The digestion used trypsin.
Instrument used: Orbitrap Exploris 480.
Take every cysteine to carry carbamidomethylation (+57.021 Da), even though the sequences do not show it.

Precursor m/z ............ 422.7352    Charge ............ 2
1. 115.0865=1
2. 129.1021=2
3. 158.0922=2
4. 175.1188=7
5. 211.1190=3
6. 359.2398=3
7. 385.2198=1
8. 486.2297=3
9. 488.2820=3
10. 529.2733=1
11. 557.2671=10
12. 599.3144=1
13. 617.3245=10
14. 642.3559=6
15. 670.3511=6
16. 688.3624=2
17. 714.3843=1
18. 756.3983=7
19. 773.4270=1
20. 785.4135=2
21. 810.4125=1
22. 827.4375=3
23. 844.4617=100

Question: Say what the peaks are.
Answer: y1-NH3 158.0922, y1 175.1188, b2-NH3 211.1190, y3 359.2398, b4 486.2297, y4 488.2820, a5 529.2733, b5 557.2671, y5-H2O 599.3144, y5 617.3245, a6 642.3559, b6 670.3511, y6-NH3 756.3983, y6 773.4270, parent 844.4617

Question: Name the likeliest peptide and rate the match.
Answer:
1. AREEAIR [0.98]

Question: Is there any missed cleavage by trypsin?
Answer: Missed cleavages: 1; C-terminal to R2.

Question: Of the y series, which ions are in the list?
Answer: y1, y3, y4, y5 and y6.

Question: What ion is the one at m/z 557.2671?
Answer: Ion b5 is the peak at m/z 557.2671: the first 5 residues (AREEA), charge 1+.